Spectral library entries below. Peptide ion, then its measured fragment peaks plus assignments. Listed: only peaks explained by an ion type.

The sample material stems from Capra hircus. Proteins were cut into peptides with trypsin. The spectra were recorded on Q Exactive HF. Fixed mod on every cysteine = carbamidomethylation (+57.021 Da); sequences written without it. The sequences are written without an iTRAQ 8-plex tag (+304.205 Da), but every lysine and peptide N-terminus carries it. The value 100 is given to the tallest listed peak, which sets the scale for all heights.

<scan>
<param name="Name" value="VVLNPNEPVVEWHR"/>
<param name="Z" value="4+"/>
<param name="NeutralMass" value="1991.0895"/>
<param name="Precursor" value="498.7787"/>
<mz_array>102.055 110.071 159.092 175.119 295.151 312.178 341.145 376.289 404.277 425.240 461.749 475.353 503.346 609.286 616.427 627.300 726.367 730.473 825.433 922.488 1033.517 1051.541 1165.571</mz_array>
<intensity_array>15 22 5 29 8 9 18 11 100 5 5 7 50 5 11 23 23 5 8 45 6 8 5</intensity_array>
<ion>"imm. E" "imm. H" "imm. W" "y1" "y2-NH3" "y2" "int PNE" "a1" "b1" "int EPVV" "y7 2+" "a2" "b2" "y4-H2O" "b3" "y4" "y5" "b4" "y6" "y7" "y8-H2O" "y8" "y9"</ion>
</scan>
Conf.: 0.99

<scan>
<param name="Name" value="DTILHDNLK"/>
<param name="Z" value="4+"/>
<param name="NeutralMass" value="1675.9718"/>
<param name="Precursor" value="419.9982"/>
<mz_array>110.071 305.209 366.177 367.136 442.761 451.315 457.260 465.768 480.219 493.284 500.275 503.274 521.283 557.293 606.371 616.360 634.368 729.442 747.449 793.474</mz_array>
<intensity_array>100 12 10 12 6 37 6 9 8 5 20 15 25 8 7 9 25 7 38 8</intensity_array>
<ion>"imm. H" "tag ion" "int LHD" "int HDN" "b5 2+" "y1" "y5-NH3 2+" "y5 2+" "int LHDN" "a2" "b6 2+" "b2-H2O" "b2" "b7 2+" "a3" "b3-H2O" "b3" "b4-H2O" "b4" "y4"</ion>
</scan>
Conf.: 0.99

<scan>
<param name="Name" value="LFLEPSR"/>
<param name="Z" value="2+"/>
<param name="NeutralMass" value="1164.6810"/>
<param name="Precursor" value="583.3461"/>
<mz_array>102.055 112.087 157.097 158.093 175.119 185.092 233.165 245.125 261.159 341.196 342.177 359.203 390.298 418.294 470.236 471.222 488.247 537.367 565.362 601.331 678.446 748.401 807.492</mz_array>
<intensity_array>7 8 10 9 52 12 11 18 19 7 52 100 11 44 7 5 12 9 31 25 13 49 8</intensity_array>
<ion>"imm. E" "imm. R-NH3" "int PS-CO" "y1-NH3" "y1" "int PS" "int FL-CO" "y2-NH3" "int FL" "y3-H2O" "y3-NH3" "y3" "a1" "b1" "y4-H2O" "y4-NH3" "y4" "a2" "b2" "y5" "b3" "y6" "b4"</ion>
</scan>
Conf.: 0.98

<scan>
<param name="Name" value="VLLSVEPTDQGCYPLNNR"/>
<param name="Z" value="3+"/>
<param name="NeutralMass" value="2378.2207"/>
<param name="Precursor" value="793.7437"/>
<mz_array>101.071 102.055 136.076 171.112 175.119 181.098 183.114 183.149 199.108 201.122 211.144 216.097 217.082 244.092 272.136 296.124 305.209 314.135 376.285 403.207 404.278 516.282 517.364 596.313 613.342 630.444 699.470 717.475 776.409 798.538 945.587 993.448</mz_array>
<intensity_array>16 22 46 12 38 12 12 22 18 10 15 10 13 13 13 20 32 11 10 17 100 10 83 11 89 40 56 25 22 12 22 22</intensity_array>
<ion>"imm. Q" "imm. E" "imm. Y" "int PT-CO" "y1" "int PT-H2O" "int LS-H2O" "int PL-CO" "int PT" "int LS" "int PL" "int DQ-CO" "int TD" "int DQ" "y2-NH3" "int PTD-H2O" "tag ion" "int PTD" "a1" "y3" "b1" "y4" "b2" "y5-NH3" "y5" "b3" "b4-H2O" "b4" "y6" "b5-H2O" "b6" "y8"</ion>
</scan>
Conf.: 0.99

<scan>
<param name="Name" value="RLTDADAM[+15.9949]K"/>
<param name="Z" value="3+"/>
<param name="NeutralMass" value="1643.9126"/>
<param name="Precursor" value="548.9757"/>
<mz_array>159.077 187.072 231.159 395.738 431.257 451.314 461.307 488.770 524.288 527.644 534.352 557.370 605.389 720.413 773.444 790.469 861.510 959.505 976.533 1047.569 1130.603</mz_array>
<intensity_array>4 4 9 73 10 22 4 100 23 30 14 7 9 5 12 20 5 8 37 11 7</intensity_array>
<ion>"int DA-CO" "int DA" "b1 2+" "b4 2+" "b5 2+" "y1" "b1" "b6 2+" "b7 2+" "prec-CH4SO 3+" "y2-CH4SO" "b2-NH3" "y3-CH4SO" "y4-CH4SO" "b4-NH3" "b4" "b5" "b6-NH3" "b6" "b7" "b8-CH4SO"</ion>
</scan>
Conf.: 0.99